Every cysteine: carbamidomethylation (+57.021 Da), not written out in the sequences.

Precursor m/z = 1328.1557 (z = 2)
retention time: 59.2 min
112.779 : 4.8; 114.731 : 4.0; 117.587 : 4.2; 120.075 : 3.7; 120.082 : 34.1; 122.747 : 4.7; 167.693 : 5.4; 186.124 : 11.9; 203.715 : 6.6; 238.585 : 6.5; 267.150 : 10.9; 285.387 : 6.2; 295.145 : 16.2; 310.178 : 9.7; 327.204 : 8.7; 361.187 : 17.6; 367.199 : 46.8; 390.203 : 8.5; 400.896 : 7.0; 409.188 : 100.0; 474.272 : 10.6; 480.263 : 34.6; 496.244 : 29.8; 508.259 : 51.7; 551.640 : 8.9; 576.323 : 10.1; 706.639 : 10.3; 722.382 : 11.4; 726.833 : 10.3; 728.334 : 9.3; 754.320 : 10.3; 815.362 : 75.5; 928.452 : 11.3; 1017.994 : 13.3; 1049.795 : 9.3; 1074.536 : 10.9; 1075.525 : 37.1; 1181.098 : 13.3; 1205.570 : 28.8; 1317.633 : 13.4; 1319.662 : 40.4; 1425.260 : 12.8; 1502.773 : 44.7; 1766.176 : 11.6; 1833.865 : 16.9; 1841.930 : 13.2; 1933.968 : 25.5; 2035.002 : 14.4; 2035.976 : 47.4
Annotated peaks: 310.18 y2; 367.20 y3; 496.24 y4; 728.33 y6; 815.36 y7; 928.45 y8; 1075.53 y9; 1317.63 y11; 1502.77 y13; 1933.97 y17; 2035.00 y18; 1017.99 y18^2+; 1074.54 y19^2+; 1181.10 y21^2+; 295.15 b2; 409.19 b3; 508.26 b4; 722.38 b6; 267.15 a2; 480.26 a4; 1319.66 precursor-NH3^2+; 186.12 internal GK; 327.20 internal NVL; 361.19 internal FNV; 390.20 internal IEF; 474.27 internal FNVL; 120.08 immonium F
Best match: FFNVLTTNTDGKIEFISTMEGYK
Reliability: confident, 99%
Modified residues: none
Formula: C121H183N27O38S
Calculated monoisotopic mass: 2654.2938 Da
Error: +1.1 ppm
Protein: Gamma-glutamyl hydrolase (GGH, Q92820)
Residues: 213-235
Neutral mass: 2654.297 Da
Stretches of unproven order: T7-D10, G11-K12, I13-E14, T18-M19, Y22-K23

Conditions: The biological source of the sample is Homo sapiens. Proteolysis: trypsin. Method used for fragmentation: HCD.